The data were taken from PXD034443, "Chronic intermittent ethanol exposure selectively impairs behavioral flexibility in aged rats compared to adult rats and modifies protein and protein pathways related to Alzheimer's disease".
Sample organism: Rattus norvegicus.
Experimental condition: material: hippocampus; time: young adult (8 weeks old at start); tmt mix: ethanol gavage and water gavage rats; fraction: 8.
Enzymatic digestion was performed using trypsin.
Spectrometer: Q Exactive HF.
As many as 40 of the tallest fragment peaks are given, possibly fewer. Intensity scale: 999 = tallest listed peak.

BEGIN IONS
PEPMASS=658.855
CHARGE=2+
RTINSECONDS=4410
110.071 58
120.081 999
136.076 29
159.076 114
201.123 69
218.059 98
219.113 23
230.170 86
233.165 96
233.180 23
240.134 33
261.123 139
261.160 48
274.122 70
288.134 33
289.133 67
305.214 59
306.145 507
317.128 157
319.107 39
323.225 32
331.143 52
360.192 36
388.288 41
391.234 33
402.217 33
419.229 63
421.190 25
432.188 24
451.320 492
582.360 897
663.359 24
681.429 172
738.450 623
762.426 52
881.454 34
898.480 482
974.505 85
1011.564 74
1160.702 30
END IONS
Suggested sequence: SAFLC[Carbamidomethyl]GVMK[TMTpro], high, 99%
Chemical formula: C52[13C]7H98N12[15N]2O15S2
Explained intensity: 85%
Backbone bonds with an ion: 7 of 8
Observed mass: 1315.695 Da
Order taken from the database: S1-A2
Fragment ions: 120.081 -> imm. F, 159.076 -> b2, 218.059 -> internal-C[Carbamidomethyl]G, 219.113 -> internal-AF, 233.165 -> internal-FL-28, 261.160 -> internal-FL, 274.122 -> internal-LC[Carbamidomethyl], 288.134 -> b3-18, 305.214 -> intact tag, 306.145 -> b3, 317.128 -> internal-C[Carbamidomethyl]GV, 331.143 -> internal-LC[Carbamidomethyl]G, 391.234 -> a4, 419.229 -> b4, 421.190 -> internal-FLC[Carbamidomethyl], 451.320 -> y1, 582.360 -> y2, 681.429 -> y3, 738.450 -> y4, 881.454 -> y5-17, 898.480 -> y5, 1011.564 -> y6